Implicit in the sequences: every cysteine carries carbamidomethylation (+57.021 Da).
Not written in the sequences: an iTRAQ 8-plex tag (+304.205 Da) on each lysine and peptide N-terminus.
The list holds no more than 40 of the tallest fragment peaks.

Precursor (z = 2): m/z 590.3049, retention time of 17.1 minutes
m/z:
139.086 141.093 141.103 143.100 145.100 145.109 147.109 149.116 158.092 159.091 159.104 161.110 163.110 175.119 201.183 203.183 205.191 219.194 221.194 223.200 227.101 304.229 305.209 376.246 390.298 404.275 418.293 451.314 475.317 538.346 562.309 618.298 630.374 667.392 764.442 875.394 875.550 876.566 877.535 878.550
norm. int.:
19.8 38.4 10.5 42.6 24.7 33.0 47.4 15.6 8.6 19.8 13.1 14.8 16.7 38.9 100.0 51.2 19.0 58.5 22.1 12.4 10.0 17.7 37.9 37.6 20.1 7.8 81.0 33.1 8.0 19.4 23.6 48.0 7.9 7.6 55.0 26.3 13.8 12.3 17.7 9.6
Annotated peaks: 175.119 [y1 +R], 618.298 [y4 +WQE], 376.246 [b1 +A], 562.309 [b3 +AD], 158.092 [y1-17], 159.091 [Imm-W]
Match: AADWQER
Chance of being right: 0.80
Neutral mass: 1178.595 Da

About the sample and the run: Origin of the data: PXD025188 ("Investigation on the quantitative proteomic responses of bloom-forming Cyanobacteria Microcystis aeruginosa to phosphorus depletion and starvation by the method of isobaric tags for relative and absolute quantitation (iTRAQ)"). The material is from Microcystis aeruginosa. Conditions of this sample: strain: FACHB-905; material: cells; medium: BG-11 with varied phosphorus; time: 7 days; mixed conditions: phosphorus 5.4 mg/L (2 replicates), 0.054 mg/L (3 replicates), 0 mg/L (3 replicates); fraction: SCX fraction 8. The proteins had been digested by trypsin. Note that the data were acquired on Q Exactive HF with HCD fragmentation.